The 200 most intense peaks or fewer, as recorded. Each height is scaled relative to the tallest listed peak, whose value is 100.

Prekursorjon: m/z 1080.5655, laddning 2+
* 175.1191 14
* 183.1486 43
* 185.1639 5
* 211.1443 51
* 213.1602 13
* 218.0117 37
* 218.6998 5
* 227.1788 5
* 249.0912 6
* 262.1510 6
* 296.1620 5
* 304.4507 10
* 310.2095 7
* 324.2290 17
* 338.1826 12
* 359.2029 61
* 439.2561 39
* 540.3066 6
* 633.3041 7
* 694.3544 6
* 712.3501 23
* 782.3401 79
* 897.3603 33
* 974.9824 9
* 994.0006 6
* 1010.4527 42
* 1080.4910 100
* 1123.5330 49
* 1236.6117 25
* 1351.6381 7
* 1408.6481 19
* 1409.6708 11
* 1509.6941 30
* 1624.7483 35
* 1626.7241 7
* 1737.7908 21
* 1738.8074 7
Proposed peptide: LVPLLDTGDIIIDGGNSEYR (prob. 99%)
Mods: none
Molecular formula: C95H154N24O33
Calculated monoisotopic mass: 2159.1110 Da
Error: +2.5 ppm
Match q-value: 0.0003
Source protein: 6-phosphogluconate dehydrogenase, decarboxylating (PGD, P52209)
Location: 88-107
Species: Homo sapiens
Neutral mass: 2159.116 Da
Order taken from the database: L1-V2, G14-E18
Fragment ions:
  175.1191 y1
  338.1826 y2
  782.3401 y7
  897.3603 y8
  1010.4527 y9
  1123.5330 y10
  1236.6117 y11
  1351.6381 y12
  1408.6481 y13
  1509.6941 y14
  1624.7483 y15
  1737.7908 y16
  213.1602 b2
  310.2095 b3
  185.1639 a2
  183.1486 int. PL-CO
  211.1443 int. PL
  324.2290 int. PLL
  439.2561 int. PLLD
  1738.8074 y16 iso1

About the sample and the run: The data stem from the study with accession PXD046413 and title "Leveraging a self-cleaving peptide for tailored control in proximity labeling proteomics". The sample was sourced from Homo sapiens. Sample details: material: cells; extract: streptavidin pull-down of biotinylated proteins. Enzyme used for proteolysis: trypsin. Data were collected on Q Exactive HF. Fragment m/z values are singly charged equivalents where a charge could be assigned, and as recorded otherwise.